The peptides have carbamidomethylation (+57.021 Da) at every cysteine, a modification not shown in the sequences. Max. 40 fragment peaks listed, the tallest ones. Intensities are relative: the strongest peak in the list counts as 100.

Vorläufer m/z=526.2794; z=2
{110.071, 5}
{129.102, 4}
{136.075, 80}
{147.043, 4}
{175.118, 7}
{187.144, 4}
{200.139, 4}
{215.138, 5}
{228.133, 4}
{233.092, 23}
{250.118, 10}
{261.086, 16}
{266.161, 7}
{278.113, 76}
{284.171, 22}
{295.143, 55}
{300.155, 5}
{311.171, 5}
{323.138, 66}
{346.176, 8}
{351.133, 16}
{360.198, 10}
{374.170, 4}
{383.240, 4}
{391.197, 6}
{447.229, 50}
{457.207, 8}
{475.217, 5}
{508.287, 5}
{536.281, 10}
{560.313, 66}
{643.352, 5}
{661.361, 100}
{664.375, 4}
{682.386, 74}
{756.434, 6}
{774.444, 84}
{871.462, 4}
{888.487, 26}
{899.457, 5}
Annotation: y1 (175.118), y3 (360.198), y4 (447.229), y5 (560.313), y6 (661.361), y7 (774.444), y8 (888.487), b2 (278.113), b3 (391.197), y6-H2O (643.352), y7-H2O (756.434), y8-NH3 (871.462), b2-NH3 (261.086), b3-NH3 (374.170), b4-NH3 (475.217), a2 (250.118), internal LT-CO (187.144), internal NL-CO (200.139), internal LT (215.138), internal NL (228.133), imm. Y (136.075)
ID: YNLTLSGQR
Certainty: confident
Chemical formula: C45H74N14O15; Theoretical neutral mass: 1050.5458 Da; Precursor mass error: -1.5 ppm; Intensity explained: 64%; Cleavages seen: 7 of 8; Protein match: OmpA/MotB domain protein (Fjoh_0258, A5FNC8); Taxon: Flavobacterium johnsoniae; Measured neutral mass: 1050.544 Da; Peptide ends: one end was not made by the enzyme

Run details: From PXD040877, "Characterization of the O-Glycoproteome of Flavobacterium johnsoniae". Source species: Flavobacterium johnsoniae UW101. Digestion was done with trypsin. Mass spectrometer used: Orbitrap Fusion Lumos.